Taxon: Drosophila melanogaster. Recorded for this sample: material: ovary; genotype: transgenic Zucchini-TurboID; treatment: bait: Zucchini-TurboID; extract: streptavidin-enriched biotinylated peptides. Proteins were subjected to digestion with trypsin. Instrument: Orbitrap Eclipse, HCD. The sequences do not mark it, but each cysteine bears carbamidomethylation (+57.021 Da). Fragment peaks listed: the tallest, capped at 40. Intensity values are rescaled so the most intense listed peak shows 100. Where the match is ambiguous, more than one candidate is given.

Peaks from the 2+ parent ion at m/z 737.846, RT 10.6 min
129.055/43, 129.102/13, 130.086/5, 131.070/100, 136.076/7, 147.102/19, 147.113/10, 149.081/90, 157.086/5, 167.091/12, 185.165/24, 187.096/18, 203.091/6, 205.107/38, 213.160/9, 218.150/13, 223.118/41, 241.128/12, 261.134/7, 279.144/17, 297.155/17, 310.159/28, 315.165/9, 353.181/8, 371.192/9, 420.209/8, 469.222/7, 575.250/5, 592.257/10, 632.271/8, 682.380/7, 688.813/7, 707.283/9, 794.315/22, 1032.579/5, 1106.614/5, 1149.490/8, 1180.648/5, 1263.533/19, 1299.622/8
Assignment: VLNK(bio)SDGDSDAK - very likely, 90%
PTMs: biotinylation on K4; Matched intensity: 19%; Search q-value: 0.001; Protein's organism: Drosophila melanogaster; Precursor neutral mass: 1473.677 Da
Labelled peaks:
ion	m/z
y1-H2O+	129.102
y1-NH3+	130.086
y1+	147.113
a2+	185.165
b2+	213.160
y2+	218.150
y3-H2O+	315.165
y4+	420.209
y6+	592.257
y7+	707.283
y8+	794.315